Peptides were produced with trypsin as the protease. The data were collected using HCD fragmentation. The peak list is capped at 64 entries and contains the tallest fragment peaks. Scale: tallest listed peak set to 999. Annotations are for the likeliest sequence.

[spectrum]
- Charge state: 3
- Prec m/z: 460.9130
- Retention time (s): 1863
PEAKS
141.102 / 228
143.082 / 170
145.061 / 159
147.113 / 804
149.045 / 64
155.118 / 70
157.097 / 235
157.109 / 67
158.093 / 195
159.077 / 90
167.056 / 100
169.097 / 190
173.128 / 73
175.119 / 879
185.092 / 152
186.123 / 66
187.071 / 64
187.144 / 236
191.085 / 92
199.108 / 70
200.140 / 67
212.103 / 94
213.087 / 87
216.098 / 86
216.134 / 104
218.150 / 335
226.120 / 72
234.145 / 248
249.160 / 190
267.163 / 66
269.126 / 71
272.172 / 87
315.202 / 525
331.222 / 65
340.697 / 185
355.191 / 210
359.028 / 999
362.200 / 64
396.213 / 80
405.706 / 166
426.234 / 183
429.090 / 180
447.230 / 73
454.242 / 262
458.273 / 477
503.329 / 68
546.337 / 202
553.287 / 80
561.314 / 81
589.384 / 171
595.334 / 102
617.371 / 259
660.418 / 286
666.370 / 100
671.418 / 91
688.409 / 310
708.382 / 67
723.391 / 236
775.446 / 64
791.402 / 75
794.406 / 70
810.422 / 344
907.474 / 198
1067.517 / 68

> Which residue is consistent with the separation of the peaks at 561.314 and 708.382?
It works out to 147.068, which fits phenylalanine (F) (residue mass 147.068).

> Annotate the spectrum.
147.113 → y1
200.140 → y2-18
218.150 → y2
315.202 → y3
396.213 → b6-18^2
426.234 → y4-18
553.287 → y9^2
561.314 → b4
708.382 → b5

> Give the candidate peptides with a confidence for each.
* FKREFTQEPAK, 99%

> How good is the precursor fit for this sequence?
theoretical_mz=460.9139; error=-1.9 ppm.

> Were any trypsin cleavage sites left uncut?
Total missed: 2 (after K2 and R3).

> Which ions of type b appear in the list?
b4 and b5.

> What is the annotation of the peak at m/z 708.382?
The ion observed at m/z 708.382 is b5. It represents the first 5 residues (FKREF), charge 1+.